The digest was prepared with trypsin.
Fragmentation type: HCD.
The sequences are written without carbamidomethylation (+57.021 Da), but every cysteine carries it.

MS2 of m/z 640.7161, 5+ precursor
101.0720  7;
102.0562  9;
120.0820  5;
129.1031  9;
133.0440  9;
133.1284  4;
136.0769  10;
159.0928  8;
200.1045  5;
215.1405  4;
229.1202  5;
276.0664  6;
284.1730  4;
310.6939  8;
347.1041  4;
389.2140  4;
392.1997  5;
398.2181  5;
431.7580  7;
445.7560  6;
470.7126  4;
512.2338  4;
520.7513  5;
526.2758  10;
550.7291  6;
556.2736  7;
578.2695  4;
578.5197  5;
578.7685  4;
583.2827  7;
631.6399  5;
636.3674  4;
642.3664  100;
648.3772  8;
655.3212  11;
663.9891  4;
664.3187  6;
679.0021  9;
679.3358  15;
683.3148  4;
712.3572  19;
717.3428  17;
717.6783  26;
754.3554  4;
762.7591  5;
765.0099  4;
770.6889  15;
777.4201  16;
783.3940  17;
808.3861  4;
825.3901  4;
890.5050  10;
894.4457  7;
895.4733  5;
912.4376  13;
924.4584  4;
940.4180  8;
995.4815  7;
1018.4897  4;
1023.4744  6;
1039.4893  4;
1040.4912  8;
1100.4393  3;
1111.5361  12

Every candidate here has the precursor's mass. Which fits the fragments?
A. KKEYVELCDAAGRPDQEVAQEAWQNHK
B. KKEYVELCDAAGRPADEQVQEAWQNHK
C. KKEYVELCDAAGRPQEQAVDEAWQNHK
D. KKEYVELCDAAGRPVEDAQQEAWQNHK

KKEYVELCDAAGRPDQEVAQEAWQNHK, choice A. For the b and y ions, the match counts are 27 for A, 23 for B, 21 for C and 23 for D.

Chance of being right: 99%
Fragment assignments: 101.0720 is imm Q, 102.0562 is imm E, 129.1031 is b2 2+, 133.0440 is imm C(cam), 136.0769 is imm Y, 159.0928 is imm W, 200.1045 is int AQ, 229.1202 is int VE, 276.0664 is int CD, 284.1730 is y2, 347.1041 is int CDA, 389.2140 is b6 2+, 392.1997 is y6 2+, 398.2181 is y3, 445.7560 is b7 2+, 512.2338 is y8-NH3 2+, 520.7513 is y8 2+, 526.2758 is y4, 556.2736 is y9 2+, 583.2827 is b9 2+, 631.6399 is y16 3+, 648.3772 is b5, 655.3212 is y17 3+, 663.9891 is b17 3+, 664.3187 is b17 3+ isotope, 679.0021 is y18 3+, 679.3358 is y18 3+ isotope, 712.3572 is y5, 717.3428 is y19 3+, 717.6783 is y19 3+ isotope, 770.6889 is y20 3+, 777.4201 is b6, 783.3940 is y6, 808.3861 is y21 3+, 890.5050 is b7, 912.4376 is y7, 995.4815 is b17 2+, 1018.4897 is b26 3+, 1023.4744 is y8-NH3, 1040.4912 is y8, 1111.5361 is y9